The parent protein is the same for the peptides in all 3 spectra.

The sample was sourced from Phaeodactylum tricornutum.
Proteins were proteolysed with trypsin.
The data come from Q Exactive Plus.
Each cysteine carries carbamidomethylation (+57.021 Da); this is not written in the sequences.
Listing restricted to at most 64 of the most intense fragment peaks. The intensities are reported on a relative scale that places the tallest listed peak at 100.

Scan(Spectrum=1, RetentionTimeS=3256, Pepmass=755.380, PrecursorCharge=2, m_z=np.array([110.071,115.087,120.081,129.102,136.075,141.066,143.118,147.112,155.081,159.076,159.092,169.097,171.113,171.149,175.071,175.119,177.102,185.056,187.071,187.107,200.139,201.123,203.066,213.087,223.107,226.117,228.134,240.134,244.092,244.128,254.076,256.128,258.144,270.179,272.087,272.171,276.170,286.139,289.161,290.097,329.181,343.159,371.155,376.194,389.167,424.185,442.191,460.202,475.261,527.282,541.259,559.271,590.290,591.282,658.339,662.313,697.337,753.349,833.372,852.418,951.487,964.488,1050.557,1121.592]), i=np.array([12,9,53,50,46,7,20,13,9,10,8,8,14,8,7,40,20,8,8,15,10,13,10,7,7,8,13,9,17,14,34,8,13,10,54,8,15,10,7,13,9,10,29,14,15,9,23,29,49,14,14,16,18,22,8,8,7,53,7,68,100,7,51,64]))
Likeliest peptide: DSSVAVVVYDVSNR (high)
Fragment assignments: y8 = 951.487 | y7 = 852.418 | y10 = 1121.592 | b3-H2O = 272.087 | y6 = 753.349 | y9 = 1050.557 | y4 = 475.261 | Y immonium = 136.075 | y1 = 175.119 | b5 = 460.202 | b4-H2O = 371.155 | b5-H2O = 442.191 | VA-CO internal = 143.118 | y5 = 590.290 | b6 = 559.271 | b4 = 389.167 | SV internal = 187.107 | b6-H2O = 541.259 | VA internal = 171.113 | y3 = 376.194 | SVA internal = 258.144 | b3 = 290.097 | VAV internal = 270.179 | b2 = 203.066 | SVA-H2O internal = 240.134 | b2-H2O = 185.056 | b7 = 658.339 | SV-H2O internal = 169.097 | a2 = 175.071 | y2 = 289.161

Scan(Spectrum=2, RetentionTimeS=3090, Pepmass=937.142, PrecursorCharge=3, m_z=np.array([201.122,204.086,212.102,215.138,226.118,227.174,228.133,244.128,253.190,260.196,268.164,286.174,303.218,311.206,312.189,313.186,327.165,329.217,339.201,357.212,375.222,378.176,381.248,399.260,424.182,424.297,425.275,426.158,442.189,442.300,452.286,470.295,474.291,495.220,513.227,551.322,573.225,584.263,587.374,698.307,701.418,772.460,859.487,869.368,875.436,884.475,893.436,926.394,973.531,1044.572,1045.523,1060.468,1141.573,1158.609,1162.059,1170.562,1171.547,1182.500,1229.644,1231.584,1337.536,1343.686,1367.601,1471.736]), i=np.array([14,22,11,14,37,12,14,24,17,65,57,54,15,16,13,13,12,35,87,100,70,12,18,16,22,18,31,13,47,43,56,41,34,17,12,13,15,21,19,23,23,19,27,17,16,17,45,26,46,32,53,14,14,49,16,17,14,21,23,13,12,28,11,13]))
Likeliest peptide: LATALPGTADAANGNGANANANSANLVDIK (high)
Fragment assignments: b4 = 357.212 | b4-H2O = 339.201 | y3 = 375.222 | y2 = 260.196 | b3-H2O = 268.164 | b5-H2O = 452.286 | b3 = 286.174 | y11 = 1158.609 | PGTAD internal = 442.189 | y9 = 973.531 | a5 = 442.300 | b5 = 470.295 | ATA-H2O internal = 226.118 | a4 = 329.217 | y4 = 474.291 | y10 = 1044.572 | y13 = 1343.686 | y8 = 859.487 | ATA internal = 244.128 | y12 = 1229.644 | y6 = 701.418 | y7 = 772.460 | y5 = 587.374 | y25(2+) = 1170.562 | y11-NH3 = 1141.573 | NL internal = 228.133 | y15 = 1471.736 | PGTADA internal = 513.227 | PGTA internal = 327.165

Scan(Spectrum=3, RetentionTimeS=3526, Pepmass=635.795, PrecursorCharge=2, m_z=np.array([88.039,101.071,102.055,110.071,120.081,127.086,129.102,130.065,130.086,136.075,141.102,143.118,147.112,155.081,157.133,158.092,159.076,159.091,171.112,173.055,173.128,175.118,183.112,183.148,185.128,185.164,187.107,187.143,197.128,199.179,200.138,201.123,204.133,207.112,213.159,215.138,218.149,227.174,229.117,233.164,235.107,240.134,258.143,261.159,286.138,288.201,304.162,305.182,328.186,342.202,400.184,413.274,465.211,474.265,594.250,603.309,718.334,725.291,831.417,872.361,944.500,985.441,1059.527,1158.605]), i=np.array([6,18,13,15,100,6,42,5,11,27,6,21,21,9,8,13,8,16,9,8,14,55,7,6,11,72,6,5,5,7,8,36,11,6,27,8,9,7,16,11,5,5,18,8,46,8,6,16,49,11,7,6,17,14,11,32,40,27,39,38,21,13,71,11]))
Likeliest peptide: DGLLFMECSAK (high)
Fragment assignments: F immonium = 120.081 | b3 = 286.138 | y1-H2O = 129.102 | y7 = 872.361 | y2-NH3 = 201.123 | y6 = 725.291 | y1 = 147.112 | a3 = 258.143 | y4 = 465.211 | y3 = 305.182 | y8 = 985.441 | E immonium = 102.055 | y1-NH3 = 130.086 | y5 = 594.250 | y2 = 218.149 | b2 = 173.055 | y2-H2O = 200.138 | a1 = 88.039
Another precursor seems to contribute: LVDLLDEAVER, charge 2, m/z 636.35; its peaks: y1 = 175.118 | b2 = 213.159 | y2 = 304.162 | b3 = 328.186 | y4 = 474.265 | y5 = 603.309 | y6 = 718.334 | y7 = 831.417 | y8 = 944.500 | y9 = 1059.527

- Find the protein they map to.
  Uncharacterized protein (PTTT1_LOCUS41181, A0A8J9SFN4).

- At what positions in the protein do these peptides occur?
  DSSVAVVVYDVSNR (105-118), DGLLFMECSAK (169-179), LATALPGTADAANGNGANANANSANLVDIK (191-220).

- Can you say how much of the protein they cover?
  Covered: 55 of 236 residues = 23%.